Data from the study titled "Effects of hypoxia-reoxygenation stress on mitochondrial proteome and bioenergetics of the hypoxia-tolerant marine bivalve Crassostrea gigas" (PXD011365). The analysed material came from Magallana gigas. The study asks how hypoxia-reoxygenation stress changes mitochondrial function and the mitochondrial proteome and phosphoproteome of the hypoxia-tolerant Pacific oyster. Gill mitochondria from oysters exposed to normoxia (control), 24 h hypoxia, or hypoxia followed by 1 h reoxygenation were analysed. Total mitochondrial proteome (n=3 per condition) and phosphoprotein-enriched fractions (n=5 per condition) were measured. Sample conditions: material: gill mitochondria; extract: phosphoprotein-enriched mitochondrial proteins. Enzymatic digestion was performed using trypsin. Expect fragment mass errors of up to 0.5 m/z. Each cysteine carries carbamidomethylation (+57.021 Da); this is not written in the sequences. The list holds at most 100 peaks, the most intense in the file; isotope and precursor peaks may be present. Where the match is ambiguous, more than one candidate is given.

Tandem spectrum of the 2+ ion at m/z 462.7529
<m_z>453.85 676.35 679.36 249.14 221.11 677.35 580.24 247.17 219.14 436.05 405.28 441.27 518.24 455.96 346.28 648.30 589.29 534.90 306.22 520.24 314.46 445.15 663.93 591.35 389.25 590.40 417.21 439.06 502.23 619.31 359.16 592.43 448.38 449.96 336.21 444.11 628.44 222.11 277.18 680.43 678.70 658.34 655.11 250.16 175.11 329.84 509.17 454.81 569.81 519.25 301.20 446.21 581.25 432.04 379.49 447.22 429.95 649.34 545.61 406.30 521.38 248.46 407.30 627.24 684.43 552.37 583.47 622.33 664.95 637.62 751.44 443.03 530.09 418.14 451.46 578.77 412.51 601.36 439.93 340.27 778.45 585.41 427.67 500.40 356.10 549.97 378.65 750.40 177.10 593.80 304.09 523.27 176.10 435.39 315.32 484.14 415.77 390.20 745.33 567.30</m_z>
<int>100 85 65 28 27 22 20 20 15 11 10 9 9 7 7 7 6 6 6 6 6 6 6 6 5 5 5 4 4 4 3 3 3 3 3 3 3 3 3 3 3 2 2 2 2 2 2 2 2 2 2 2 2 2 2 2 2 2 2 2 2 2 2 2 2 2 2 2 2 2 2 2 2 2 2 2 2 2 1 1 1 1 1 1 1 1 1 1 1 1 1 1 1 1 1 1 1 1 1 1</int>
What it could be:
- TFSALVMR 99%
Molecular formula: C41H69N11O11S
Monoisotopic mass: 923.4899 Da
Backbone bonds with an ion: 6 of 7
Protein's organism: Magallana gigas
Neutral mass: 923.491 Da
Order taken from the database: T1-F2
Explained peaks: {"175.11": "y1", "221.11": "a2", "249.14": "b2", "306.22": "y2", "336.21": "b3", "389.25": "b4-18", "390.20": "b4-18+i", "405.28": "y3", "406.30": "y3+i", "453.85": "precursor-18^2", "502.23": "b5-18", "518.24": "y4", "519.25": "y4+i", "520.24": "b5", "521.38": "b5+i", "589.29": "y5", "591.35": "a6", "619.31": "b6", "658.34": "y6-18", "676.35": "y6", "677.35": "y6+i"}